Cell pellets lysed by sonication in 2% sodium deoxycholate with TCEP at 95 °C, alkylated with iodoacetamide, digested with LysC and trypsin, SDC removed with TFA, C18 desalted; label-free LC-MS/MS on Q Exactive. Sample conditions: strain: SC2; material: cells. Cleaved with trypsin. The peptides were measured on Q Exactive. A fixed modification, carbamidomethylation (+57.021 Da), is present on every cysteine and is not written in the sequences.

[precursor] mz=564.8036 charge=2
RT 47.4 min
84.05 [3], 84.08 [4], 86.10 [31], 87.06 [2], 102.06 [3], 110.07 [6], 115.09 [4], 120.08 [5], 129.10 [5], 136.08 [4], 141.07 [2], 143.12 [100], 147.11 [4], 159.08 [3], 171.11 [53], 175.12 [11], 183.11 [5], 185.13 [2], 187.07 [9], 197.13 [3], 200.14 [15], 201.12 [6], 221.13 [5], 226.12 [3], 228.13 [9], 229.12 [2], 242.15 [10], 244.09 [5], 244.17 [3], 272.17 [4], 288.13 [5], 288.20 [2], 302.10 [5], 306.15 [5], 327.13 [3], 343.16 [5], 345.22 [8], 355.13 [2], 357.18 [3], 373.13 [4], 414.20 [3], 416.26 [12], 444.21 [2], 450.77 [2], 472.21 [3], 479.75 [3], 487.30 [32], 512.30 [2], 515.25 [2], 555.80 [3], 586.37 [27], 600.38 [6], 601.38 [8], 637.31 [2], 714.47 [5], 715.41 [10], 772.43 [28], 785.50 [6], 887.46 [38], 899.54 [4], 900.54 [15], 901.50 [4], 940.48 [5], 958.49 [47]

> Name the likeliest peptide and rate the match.
GIADGEVAAGIR [99%]

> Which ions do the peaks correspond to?
y1 = 175.12, y2 = 288.20, y3 = 345.22, y4 = 416.26, y5 = 487.30, y6 = 586.37, y7 = 715.41, y8 = 772.43, y9 = 887.46, y10 = 958.49, y10 2+ = 479.75, b2 = 171.11, b3 = 242.15, b4 = 357.18, b5 = 414.20, y10-H2O = 940.48, a2 = 143.12, precursor-H2O 2+ = 555.80, AD-CO internal = 159.08, IA internal = 185.13, AD internal = 187.07, EV-CO internal = 201.12, EV internal = 229.12, ADG internal = 244.09, DGE internal = 302.10, ADGE internal = 373.13, immonium E-H2O = 84.05, immonium L/I = 86.10, immonium E = 102.06

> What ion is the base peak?
The signal at m/z 143.12 is annotated a2: the first 2 residues (GI), charge 1+, minus CO.

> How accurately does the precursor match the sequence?
Compared with the calculated m/z (564.8040), the error amounts to -0.7 ppm.

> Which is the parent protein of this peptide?
Cytoplasmic protein (LMG27198_27740, A0A9W6GVI0, Methylocystis echinoides), residues 39 to 50 (other genes whose proteins hold it: 2).